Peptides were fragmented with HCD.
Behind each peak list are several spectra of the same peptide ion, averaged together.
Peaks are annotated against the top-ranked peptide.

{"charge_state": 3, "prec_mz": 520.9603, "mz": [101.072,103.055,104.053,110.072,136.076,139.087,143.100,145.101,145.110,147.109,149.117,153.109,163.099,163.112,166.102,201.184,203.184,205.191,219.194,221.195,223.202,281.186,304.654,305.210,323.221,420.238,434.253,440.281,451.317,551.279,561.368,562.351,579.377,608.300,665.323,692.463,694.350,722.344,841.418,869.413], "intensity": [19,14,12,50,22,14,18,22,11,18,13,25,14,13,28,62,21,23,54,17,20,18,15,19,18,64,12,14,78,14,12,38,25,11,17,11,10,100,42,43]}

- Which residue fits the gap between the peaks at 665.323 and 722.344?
  Spacing 57.021 -> glycine (G), residue mass 57.021.

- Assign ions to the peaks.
  - 451.317: y1
- 579.377: y2
- 692.463: y3
- 420.238: b1
- 551.279: b2
- 608.300: b3
- 665.323: b4
- 722.344: b5
- 869.413: b6
- 561.368: y2-18
- 562.351: y2-17
- 694.350: a5
- 841.418: a6
- 101.072: Q immonium
- 104.053: M immonium
- 305.210: intact tag

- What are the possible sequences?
  #1 (+304.21)-DMGGGFLQK(+304.21) (confidence 0.99)

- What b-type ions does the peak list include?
  b1, b2, b3, b4, b5 and b6.

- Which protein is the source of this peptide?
  PTS system mannose-specific EIID component (manZ, P69805), residues 179 to 187.